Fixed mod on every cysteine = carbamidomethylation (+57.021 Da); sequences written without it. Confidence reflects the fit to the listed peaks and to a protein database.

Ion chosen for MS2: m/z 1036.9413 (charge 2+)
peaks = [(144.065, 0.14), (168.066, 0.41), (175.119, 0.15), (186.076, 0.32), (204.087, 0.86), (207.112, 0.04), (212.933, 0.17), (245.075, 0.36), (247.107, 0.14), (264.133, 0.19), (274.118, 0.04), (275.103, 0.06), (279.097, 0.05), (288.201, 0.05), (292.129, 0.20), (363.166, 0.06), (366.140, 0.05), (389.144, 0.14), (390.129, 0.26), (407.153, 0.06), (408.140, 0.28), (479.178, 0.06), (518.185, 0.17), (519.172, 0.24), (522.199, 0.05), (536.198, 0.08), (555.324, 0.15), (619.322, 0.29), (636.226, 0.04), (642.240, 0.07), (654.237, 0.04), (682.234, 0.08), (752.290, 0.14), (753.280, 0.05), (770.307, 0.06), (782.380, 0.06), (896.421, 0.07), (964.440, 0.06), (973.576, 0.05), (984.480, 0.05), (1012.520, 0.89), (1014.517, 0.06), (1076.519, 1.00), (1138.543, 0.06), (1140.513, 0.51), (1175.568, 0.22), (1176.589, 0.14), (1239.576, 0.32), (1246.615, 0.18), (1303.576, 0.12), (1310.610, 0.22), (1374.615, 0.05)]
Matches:
* QYDEYAYPM(ox)NYPSM(ox)LR	99%
Modified residues: oxidation on M9 and oxidation on M14; Precursor error: +1.2 ppm; Backbone bonds with an ion: 11 of 15; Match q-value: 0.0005; Taxon: Dreissena polymorpha
Peak assignments:
175.12,y1
288.20,y2
619.32,y5
782.38,y6
896.42,y7
1140.51,y9
1303.58,y10
1374.62,y11
292.13,b2
407.15,b3
536.20,b4
770.31,b6
555.32,y5-CH4SO
1076.52,y9-CH4SO
1239.58,y10-CH4SO
1310.61,y11-CH4SO
274.12,b2-H2O
275.10,b2-NH3
389.14,b3-H2O
390.13,b3-NH3
518.19,b4-H2O
519.17,b4-NH3
682.23,b5-NH3
752.29,b6-H2O
753.28,b6-NH3
264.13,a2
408.14,int. YDE
479.18,int. DEYA
522.20,int. YPM(ox)N

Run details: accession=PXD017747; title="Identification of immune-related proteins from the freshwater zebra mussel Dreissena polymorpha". organism=Dreissena polymorpha. The digesting enzyme was trypsin. The instrument was Q Exactive HF.